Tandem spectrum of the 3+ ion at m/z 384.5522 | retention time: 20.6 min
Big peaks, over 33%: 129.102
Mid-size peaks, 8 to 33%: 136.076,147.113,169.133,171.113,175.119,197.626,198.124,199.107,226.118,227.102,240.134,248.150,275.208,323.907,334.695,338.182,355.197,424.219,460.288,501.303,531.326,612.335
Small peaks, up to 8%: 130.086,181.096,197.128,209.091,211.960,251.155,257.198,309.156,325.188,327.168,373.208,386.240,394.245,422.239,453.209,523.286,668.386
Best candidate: TPQPVQPEKK (prob. 98%)
Mods: none
Calculated mass: 1150.6346 Da
Error: +0.1 ppm
Cleavages seen: 7 of 9
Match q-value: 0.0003
Taxon: Treponema denticola
Observed mass: 1150.635 Da
Order taken from the database: T1-P2, P7-E8
Explained peaks:
y(1)-H2O: 129.102
y(1)-NH3: 130.086
y(1): 147.113
a(2): 171.113
b(2)-H2O: 181.096
b(2): 199.107
y(4)^2+: 251.155
y(2)-H2O: 257.198
y(2): 275.208
b(3)-H2O: 309.156
internal QPV: 325.188
b(3): 327.168
internal PEK: 355.197
y(3)-H2O: 386.240
internal PQPV: 422.239
b(4): 424.219
y(4): 501.303
b(5): 523.286
y(5)-NH3: 612.335

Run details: The sample comes from Treponema denticola ATCC 35405. Sample details: strain: ATCC 35405. Proteolysis was carried out with trypsin. MS instrument: Q Exactive | fragmentation: HCD.